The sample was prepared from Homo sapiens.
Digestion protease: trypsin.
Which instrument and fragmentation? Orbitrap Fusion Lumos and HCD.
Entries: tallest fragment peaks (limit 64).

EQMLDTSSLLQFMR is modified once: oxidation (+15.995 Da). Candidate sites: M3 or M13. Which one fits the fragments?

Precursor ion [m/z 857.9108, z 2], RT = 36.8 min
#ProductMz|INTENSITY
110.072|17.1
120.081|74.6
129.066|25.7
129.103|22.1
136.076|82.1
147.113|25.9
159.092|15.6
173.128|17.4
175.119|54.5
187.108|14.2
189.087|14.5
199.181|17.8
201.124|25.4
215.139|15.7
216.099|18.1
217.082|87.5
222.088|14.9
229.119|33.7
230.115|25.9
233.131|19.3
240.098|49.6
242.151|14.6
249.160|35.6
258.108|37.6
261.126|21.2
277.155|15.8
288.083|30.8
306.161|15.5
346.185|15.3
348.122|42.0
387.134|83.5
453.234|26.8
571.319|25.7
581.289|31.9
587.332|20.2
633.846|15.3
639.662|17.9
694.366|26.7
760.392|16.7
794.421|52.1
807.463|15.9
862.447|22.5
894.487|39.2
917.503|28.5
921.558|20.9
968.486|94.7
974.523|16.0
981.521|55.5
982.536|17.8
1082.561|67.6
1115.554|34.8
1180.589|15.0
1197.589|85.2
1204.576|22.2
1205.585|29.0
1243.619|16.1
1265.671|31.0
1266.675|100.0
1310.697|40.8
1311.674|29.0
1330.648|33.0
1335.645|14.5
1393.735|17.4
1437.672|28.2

So it is M3: EQM(ox)LDTSSLLQFMR. Looking at y8 at 981.521, y9 at 1082.561 and y10 at 1197.589, the match is with M3, not with M13.

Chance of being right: 0.99
Ion assignments: 175.119 -> y1; 306.161 -> y2; 453.234 -> y3; 581.289 -> y4; 694.366 -> y5; 807.463 -> y6; 894.487 -> y7; 981.521 -> y8; 1082.561 -> y9; 1197.589 -> y10; 1310.697 -> y11; 258.108 -> b2; 1180.589 -> y10-NH3; 240.098 -> b2-H2O; 387.134 -> b3-H2O; 230.115 -> a2; 120.081 -> imm(F)